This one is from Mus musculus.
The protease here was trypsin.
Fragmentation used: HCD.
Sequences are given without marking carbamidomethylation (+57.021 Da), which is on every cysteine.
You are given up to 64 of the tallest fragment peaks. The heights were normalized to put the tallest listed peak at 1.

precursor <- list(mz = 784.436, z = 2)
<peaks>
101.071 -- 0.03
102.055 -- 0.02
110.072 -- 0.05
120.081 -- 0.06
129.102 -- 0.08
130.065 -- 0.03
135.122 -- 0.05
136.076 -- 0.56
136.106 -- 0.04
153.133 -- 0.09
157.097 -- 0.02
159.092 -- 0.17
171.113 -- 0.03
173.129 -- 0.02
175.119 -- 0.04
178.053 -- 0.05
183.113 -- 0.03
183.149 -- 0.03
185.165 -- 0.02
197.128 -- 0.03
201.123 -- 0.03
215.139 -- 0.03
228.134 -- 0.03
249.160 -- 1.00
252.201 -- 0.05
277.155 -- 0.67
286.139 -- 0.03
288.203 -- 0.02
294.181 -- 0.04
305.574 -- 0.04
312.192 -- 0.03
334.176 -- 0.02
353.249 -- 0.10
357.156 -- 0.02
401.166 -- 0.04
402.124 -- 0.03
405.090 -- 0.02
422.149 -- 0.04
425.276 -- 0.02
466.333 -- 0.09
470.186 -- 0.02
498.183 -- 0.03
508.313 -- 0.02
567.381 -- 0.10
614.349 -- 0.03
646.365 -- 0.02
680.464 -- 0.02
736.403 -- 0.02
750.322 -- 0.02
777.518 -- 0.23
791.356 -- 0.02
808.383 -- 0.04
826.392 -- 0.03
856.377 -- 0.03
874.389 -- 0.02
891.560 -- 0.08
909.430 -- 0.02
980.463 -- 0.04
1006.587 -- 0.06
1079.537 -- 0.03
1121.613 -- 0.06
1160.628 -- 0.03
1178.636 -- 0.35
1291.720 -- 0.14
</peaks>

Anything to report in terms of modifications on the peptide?
Yes: a heavy SILAC label on K14.

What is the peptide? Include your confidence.
1) IYIGDDNPLTLTVK(+6.02) (99%)

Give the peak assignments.
y1-H2O 135.122
imm Y 136.076
y1-NH3 136.106
y1 153.133
int IG 171.113
int TV-CO 173.129
int TV-H2O 183.113
int LT-H2O 197.128
int TV 201.123
int LT 215.139
a2 249.160
y2 252.201
b2 277.155
int IGD 286.139
int PLT-H2O 294.181
int PLT 312.192
int YIG 334.176
y3 353.249
int IGDD 401.166
int GDDN 402.124
int PLTL 425.276
y4 466.333
y5 567.381
y12^2 646.365
y6 680.464
y7 777.518
b7 791.356
y8 891.560
y9 1006.587
y10 1121.613
y11-H2O 1160.628
y11 1178.636
y12 1291.720

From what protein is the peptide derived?
Integrin alpha-V (Itgav, P43406), residues 647 to 660.

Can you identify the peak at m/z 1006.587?
That peak, m/z 1006.587, is y9: the last 9 residues (DNPLTLTVK), charge 1+.

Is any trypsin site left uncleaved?
No site was missed.

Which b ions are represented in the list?
b2 and b7.